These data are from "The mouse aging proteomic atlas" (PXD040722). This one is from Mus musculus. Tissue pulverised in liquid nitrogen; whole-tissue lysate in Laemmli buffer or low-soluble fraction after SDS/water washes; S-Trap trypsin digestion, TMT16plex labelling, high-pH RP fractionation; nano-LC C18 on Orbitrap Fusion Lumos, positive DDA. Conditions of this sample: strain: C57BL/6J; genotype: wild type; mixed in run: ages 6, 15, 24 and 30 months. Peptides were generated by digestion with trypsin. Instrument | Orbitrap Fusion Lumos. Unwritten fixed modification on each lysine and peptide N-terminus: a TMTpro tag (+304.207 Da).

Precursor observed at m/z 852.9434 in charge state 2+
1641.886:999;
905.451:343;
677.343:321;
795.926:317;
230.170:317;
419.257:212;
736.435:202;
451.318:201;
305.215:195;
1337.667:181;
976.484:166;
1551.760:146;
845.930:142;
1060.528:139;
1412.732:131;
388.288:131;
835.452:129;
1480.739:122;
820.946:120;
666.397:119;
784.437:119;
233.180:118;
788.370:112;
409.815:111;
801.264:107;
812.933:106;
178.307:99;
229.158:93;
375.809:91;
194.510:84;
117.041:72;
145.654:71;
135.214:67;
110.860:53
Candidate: NEELDAM[Oxidation]MK
Confidence: 0.50
Other candidates: NEELDAMM[Oxidation]K, 0.50
The site of the modification is ambiguous.
Neutral mass: 1703.872 Da
Assignments (top candidate): 905.451 = b5+, 677.343 = b3+, 419.257 = b1+, 736.435 = y4-CH4SO+, 451.318 = y1+, 305.215 = cleaved tag, 976.484 = b6+, 820.946 = parent-CH4SO++